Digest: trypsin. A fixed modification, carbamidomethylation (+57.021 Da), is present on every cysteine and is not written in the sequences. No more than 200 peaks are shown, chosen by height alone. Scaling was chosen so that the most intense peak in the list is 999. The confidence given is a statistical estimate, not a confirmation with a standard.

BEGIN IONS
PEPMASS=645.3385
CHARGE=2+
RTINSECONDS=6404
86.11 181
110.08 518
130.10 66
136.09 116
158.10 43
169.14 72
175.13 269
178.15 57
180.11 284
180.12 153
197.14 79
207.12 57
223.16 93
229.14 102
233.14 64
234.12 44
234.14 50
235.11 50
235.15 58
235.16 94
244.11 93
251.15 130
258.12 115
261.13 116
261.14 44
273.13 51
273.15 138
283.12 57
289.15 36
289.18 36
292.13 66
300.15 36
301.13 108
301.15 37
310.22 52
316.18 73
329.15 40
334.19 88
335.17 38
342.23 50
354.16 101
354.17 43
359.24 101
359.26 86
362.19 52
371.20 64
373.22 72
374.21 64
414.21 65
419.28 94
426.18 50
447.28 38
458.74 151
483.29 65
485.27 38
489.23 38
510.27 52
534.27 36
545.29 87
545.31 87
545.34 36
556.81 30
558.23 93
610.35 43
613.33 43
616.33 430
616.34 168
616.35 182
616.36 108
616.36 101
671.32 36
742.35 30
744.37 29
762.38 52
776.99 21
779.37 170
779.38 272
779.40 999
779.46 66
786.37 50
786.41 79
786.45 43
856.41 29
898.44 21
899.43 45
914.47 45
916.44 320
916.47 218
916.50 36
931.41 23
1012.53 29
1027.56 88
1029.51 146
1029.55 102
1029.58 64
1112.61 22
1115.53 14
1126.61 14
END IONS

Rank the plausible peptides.
LM[Oxidation]LHYAGELAR [99%]

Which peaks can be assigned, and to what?
261.13 b2, 359.24 y3, 371.20 int AGEL, 374.21 b3, 447.28 b4-CH4SO, 458.74 y8^2, 545.31 y5, 616.34 y6, 762.38 y7-NH3, 779.40 y7, 899.43 y8-NH3, 916.47 y8, 1012.53 y9-NH3, 1029.55 y9

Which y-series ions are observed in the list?
y3, y5, y6, y7, y8 and y9.